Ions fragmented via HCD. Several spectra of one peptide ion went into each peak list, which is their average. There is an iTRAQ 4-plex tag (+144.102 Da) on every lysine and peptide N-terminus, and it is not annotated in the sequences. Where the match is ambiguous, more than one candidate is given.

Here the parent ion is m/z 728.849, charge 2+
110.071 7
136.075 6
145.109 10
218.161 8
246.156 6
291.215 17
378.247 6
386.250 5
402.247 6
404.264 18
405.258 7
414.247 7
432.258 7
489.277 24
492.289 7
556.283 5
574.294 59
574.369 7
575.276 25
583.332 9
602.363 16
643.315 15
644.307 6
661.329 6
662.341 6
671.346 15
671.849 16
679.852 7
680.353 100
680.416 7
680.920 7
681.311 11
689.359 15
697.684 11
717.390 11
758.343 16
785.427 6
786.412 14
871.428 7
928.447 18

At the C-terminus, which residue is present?
R (arginine).

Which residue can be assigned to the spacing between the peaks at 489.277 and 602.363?
The gap is 113.086, which matches leucine or isoleucine (L/I), residue mass 113.084.

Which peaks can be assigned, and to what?
y5 (574.294) | b1 (246.156) | b3 (432.258) | b4 (489.277) | b5 (602.363) | y5-H2O (556.283) | y6-H3PO4 (643.315) | b3-H2O (414.247) | b7-H3PO4 (785.427) | a1 (218.161) | a3 (404.264) | a5 (574.369) | parent-H3PO4²⁺ (679.852) | intact tag (145.109)

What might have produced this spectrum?
1. TSVGLNS(+79.97)PTSNR (prob. 90%)

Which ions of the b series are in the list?
b1, b3, b4 and b5.